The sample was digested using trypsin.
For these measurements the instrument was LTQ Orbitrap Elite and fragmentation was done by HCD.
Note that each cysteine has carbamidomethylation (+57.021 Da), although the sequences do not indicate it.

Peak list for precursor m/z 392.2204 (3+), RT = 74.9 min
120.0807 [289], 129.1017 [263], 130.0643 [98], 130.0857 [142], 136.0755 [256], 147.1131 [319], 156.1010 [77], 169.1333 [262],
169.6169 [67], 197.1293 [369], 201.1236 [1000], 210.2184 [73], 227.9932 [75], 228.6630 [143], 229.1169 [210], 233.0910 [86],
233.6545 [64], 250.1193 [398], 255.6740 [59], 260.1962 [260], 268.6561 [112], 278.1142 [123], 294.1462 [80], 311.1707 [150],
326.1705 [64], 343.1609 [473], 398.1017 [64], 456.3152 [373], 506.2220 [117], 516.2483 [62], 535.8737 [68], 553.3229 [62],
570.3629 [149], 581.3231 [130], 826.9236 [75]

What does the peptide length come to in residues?
Length: 10 residues.

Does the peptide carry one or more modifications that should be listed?
No, nothing to report.

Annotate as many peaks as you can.
129.1017 = y_1-H2O, 130.0857 = y_1-NH3, 136.0755 = Imm-Y, 147.1131 = y_1, 169.1333 = internal-PV-CO, 197.1293 = internal-PV, 201.1236 = a_2, 228.6630 = y_4^2, 229.1169 = b_2, 250.1193 = internal-NY-CO, 260.1962 = y_2, 278.1142 = internal-NY, 311.1707 = internal-VNP, 343.1609 = b_3, 456.3152 = y_4, 506.2220 = b_4, 570.3629 = y_5

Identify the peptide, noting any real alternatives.
DINYVNPVIK
ID confidence: 99%

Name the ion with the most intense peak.
m/z 201.1236 is due to a_2, that is, the first 2 residues (DI), charge 1+, minus CO.

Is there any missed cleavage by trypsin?
No.

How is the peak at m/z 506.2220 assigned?
That peak, m/z 506.2220, is b_4: the first 4 residues (DINY), charge 1+.